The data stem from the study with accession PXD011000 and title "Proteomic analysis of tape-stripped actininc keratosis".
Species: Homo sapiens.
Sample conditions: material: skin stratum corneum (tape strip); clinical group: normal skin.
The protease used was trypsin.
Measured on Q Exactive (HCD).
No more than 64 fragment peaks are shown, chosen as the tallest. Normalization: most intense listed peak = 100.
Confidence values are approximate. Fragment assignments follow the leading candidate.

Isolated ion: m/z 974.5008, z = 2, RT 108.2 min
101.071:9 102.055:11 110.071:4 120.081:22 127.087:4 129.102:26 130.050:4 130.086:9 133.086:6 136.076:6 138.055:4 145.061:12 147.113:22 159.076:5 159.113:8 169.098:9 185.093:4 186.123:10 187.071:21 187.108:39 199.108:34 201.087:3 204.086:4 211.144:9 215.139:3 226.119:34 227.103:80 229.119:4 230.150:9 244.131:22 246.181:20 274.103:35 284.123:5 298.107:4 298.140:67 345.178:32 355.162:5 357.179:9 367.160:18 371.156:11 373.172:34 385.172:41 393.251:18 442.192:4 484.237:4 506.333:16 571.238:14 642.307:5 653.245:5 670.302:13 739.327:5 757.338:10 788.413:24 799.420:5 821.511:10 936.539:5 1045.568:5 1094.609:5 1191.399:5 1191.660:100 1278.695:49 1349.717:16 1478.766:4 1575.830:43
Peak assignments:
| m/z | ion |
|---|---|
| 147.113 | y1+ |
| 246.181 | y2+ |
| 393.251 | y3+ |
| 506.333 | y4+ |
| 821.511 | y7+ |
| 936.539 | y8+ |
| 1094.609 | y10+ |
| 1191.660 | y11+ |
| 1278.695 | y12+ |
| 1349.717 | y13+ |
| 1478.766 | y14+ |
| 1575.830 | y15+ |
| 788.413 | y15++ |
| 187.108 | b2+ |
| 244.131 | b3+ |
| 373.172 | b4+ |
| 670.302 | b7+ |
| 757.338 | b8+ |
| 129.102 | y1-H2O+ |
| 130.086 | y1-NH3+ |
| 169.098 | b2-H2O+ |
| 226.119 | b3-H2O+ |
| 355.162 | b4-H2O+ |
| 739.327 | b8-H2O+ |
| 159.113 | a2+ |
| 345.178 | a4+ |
| 642.307 | a7+ |
| 145.061 | internal SG |
| 159.076 | internal AS |
| 185.093 | internal SP |
| 187.071 | internal GE |
| 199.108 | internal EP-CO |
| 201.087 | internal EA |
| 215.139 | internal TI |
| 227.103 | internal EP |
| 274.103 | internal SGE |
| 284.123 | internal GEP |
| 298.140 | internal PEA |
| 371.156 | internal SGEP |
| 385.172 | internal PEAS |
| 102.055 | Imm-E |
| 120.081 | Imm-F |
Best hit: VSGEPEASPSADTTILFVK (99%)
Elemental formula: C86H138N20O31
Calculated monoisotopic mass: 1946.9837 Da
Precursor mass error: +1.7 ppm
Intensity explained: 87%
Backbone bonds with an ion: 14 of 18
Cleavage: one end was not made by the enzyme
Order taken from the database: V1-S2, S10-A11, T13-I15